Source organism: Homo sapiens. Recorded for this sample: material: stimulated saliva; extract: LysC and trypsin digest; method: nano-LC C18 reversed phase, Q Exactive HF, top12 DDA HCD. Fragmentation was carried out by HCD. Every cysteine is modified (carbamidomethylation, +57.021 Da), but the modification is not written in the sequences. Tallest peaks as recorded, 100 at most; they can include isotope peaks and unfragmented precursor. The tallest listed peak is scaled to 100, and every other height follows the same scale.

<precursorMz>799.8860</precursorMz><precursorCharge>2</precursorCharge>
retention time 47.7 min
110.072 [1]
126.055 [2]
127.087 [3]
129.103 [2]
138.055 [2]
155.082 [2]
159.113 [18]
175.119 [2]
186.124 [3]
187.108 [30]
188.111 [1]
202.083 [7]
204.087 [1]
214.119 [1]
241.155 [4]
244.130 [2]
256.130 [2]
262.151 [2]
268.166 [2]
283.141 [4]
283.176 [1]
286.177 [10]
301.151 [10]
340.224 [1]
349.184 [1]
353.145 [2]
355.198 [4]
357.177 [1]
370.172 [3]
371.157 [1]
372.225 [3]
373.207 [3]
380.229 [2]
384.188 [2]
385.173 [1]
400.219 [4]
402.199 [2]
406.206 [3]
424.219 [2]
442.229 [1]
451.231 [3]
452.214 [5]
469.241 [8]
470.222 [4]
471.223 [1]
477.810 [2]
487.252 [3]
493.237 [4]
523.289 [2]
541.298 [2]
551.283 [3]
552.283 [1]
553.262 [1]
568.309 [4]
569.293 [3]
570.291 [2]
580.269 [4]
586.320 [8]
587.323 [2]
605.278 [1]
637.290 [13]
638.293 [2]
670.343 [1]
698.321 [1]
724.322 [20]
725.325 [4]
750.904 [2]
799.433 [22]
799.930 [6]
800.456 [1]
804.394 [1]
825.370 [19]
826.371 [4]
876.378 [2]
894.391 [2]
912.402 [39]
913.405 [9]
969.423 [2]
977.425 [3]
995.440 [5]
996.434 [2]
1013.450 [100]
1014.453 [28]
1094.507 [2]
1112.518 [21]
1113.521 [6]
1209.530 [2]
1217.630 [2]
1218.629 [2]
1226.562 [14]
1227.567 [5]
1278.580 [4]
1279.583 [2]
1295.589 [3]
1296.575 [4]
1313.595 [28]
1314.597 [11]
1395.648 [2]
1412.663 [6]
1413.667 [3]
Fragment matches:
* 159.113 = a2
* 175.119 = y1
* 186.124 = internal-NV-CO
* 187.108 = b2
* 188.111 = b2 isotope
* 202.083 = internal-SN
* 214.119 = internal-NV
* 262.151 = y2
* 268.166 = b3-H2O
* 283.141 = internal-VSN-H2O
* 286.177 = b3
* 301.151 = internal-VSN
* 349.184 = y3
* 355.198 = b4-H2O
* 373.207 = b4
* 400.219 = internal-VVSN
* 402.199 = internal-SNVT
* 406.206 = y4
* 469.241 = b5-H2O
* 470.222 = b5-NH3
* 471.223 = b5-NH3 isotope
* 487.252 = b5
* 493.237 = y5
* 568.309 = b6-H2O
* 569.293 = b6-NH3
* 570.291 = b6-NH3 isotope
* 580.269 = y6
* 586.320 = b6
* 587.323 = b6 isotope
* 637.290 = y7
* 638.293 = y7 isotope
* 670.343 = b7-NH3
* 698.321 = y15-NH3++
* 724.322 = y8
* 725.325 = y8 isotope
* 825.370 = y9
* 826.371 = y9 isotope
* 894.391 = y10-H2O
* 912.402 = y10
* 913.405 = y10 isotope
* 995.440 = y11-H2O
* 1013.450 = y11
* 1014.453 = y11 isotope
* 1094.507 = y12-H2O
* 1112.518 = y12
* 1113.521 = y12 isotope
* 1209.530 = y13-NH3
* 1226.562 = y13
* 1227.567 = y13 isotope
* 1295.589 = y14-H2O
* 1296.575 = y14-NH3
* 1313.595 = y14
* 1314.597 = y14 isotope
* 1395.648 = y15-NH3
* 1412.663 = y15
* 1413.667 = y15 isotope
Possible peptides:
1. SVVSNVTSTSGSSGSSR: 0.99
Chemical formula: C61H107N21O29 | Matched intensity: 82% | Source protein: Keratin, type II cytoskeletal 2 oral (KRT76, Q01546) | Precursor neutral mass: 1597.757 Da